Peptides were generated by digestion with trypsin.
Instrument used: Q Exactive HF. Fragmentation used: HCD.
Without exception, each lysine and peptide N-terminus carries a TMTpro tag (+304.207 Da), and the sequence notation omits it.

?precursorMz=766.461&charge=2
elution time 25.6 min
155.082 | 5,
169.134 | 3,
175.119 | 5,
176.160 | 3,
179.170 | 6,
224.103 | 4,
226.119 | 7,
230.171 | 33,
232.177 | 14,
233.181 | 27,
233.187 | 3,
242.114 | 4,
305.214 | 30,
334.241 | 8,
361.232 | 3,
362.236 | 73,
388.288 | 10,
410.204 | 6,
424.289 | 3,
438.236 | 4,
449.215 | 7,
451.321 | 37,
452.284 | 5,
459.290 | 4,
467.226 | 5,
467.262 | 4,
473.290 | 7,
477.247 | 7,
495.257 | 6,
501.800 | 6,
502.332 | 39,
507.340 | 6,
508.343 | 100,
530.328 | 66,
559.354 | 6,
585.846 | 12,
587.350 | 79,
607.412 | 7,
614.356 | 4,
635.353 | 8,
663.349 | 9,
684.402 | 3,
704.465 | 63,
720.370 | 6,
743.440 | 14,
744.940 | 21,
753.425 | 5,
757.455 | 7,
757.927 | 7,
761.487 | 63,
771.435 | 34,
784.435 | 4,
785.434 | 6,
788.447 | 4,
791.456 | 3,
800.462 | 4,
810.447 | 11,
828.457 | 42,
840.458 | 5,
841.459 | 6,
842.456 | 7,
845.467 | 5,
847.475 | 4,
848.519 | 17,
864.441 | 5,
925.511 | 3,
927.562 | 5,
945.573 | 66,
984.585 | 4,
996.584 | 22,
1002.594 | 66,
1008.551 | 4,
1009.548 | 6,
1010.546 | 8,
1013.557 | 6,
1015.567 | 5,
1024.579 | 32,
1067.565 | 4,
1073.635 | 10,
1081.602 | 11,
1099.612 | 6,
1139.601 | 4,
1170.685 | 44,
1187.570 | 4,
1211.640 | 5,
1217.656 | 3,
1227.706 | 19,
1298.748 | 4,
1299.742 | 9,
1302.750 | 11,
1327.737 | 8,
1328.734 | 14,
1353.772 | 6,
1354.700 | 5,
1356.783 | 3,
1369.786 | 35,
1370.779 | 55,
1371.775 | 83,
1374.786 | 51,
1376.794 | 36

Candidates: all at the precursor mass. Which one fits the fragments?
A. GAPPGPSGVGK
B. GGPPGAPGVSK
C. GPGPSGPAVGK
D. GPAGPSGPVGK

Option D.

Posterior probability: 0.99
Labelled peaks:
int. GP 155.082
int. GPS-18 224.103
int. PAG 226.119
int. GPS 242.114
whole tag 305.214
a(1) 334.241
b(1) 362.236
int. PAGPS 410.204
int. PSGPV 438.236
y(1) 451.321
b(2) 459.290
int. PAGPSG 467.226
y(7)^2 473.290
int. PSGPVG 495.257
y(8)^2 501.800
a(3) 502.332
y(2) 508.343
b(3) 530.328
a(4) 559.354
y(10)^2 585.846
b(4) 587.350
y(3) 607.412
b(5) 684.402
y(4) 704.465
a(6) 743.440
b(6)-18 753.425
p-18^2 757.455
y(5) 761.487
b(6) 771.435
a(7) 800.462
b(7)-18 810.447
b(7) 828.457
y(6) 848.519
b(8) 925.511
y(7)-18 927.562
y(7) 945.573
y(8)-18 984.585
a(9) 996.584
y(8) 1002.594
b(9) 1024.579
y(9) 1073.635
b(10) 1081.602
y(10) 1170.685